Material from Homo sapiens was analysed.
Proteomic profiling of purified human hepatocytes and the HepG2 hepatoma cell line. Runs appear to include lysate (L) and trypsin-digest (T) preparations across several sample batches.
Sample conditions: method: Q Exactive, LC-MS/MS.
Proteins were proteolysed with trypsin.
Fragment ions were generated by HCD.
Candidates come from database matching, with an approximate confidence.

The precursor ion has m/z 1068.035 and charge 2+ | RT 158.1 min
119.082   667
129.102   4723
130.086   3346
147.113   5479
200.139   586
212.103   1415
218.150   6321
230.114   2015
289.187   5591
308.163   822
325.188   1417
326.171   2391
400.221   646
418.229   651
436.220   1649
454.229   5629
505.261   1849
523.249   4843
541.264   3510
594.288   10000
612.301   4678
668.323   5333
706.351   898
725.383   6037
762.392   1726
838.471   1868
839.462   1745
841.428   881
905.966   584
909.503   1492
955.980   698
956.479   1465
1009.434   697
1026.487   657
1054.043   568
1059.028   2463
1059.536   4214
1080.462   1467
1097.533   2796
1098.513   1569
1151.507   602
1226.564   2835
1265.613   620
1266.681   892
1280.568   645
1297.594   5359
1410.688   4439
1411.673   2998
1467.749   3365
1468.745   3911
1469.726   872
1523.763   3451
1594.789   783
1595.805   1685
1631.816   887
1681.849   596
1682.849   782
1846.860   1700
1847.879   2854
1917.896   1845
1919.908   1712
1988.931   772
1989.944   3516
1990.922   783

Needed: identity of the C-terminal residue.
Lysine, written K.

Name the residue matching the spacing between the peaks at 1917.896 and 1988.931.
Observed 71.035, residue mass 71.037, matched to alanine (A).

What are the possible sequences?
(pyro)-QITQSALLAEARSDYSEAAK
Confidence: firm, 99%
Runners-up: nothing close

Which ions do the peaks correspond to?
129.102 = y1-H2O, 130.086 = y1-NH3, 147.113 = y1, 200.139 = y2-H2O, 212.103 = int(TQ-H2O), 218.150 = y2, 230.114 = int(TQ), 289.187 = y3, 308.163 = b3-H2O, 326.171 = b3, 400.221 = y4-H2O, 418.229 = y4, 436.220 = b4-H2O, 454.229 = b4, 505.261 = y5, 523.249 = b5-H2O, 541.264 = b5, 594.288 = b6-H2O, 612.301 = b6, 668.323 = y6, 725.383 = b7, 762.392 = y14^2+, 838.471 = b8, 841.428 = y16^2+, 909.503 = b9, 955.980 = y18^2+, 956.479 = y18^2+ 13C, 1026.487 = y9, 1059.028 = parent-H2O^2+, 1059.536 = parent-NH3^2+, 1097.533 = y10, 1226.564 = y11, 1280.568 = y12-NH3, 1297.594 = y12, 1410.688 = y13, 1467.749 = b14, 1468.745 = b14 13C, 1523.763 = y14, 1594.789 = y15, 1681.849 = y16, 1682.849 = y16 13C, 1846.860 = b17, 1847.879 = b17 13C, 1917.896 = b18, 1988.931 = b19

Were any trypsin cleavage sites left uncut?
1 missed, following R12.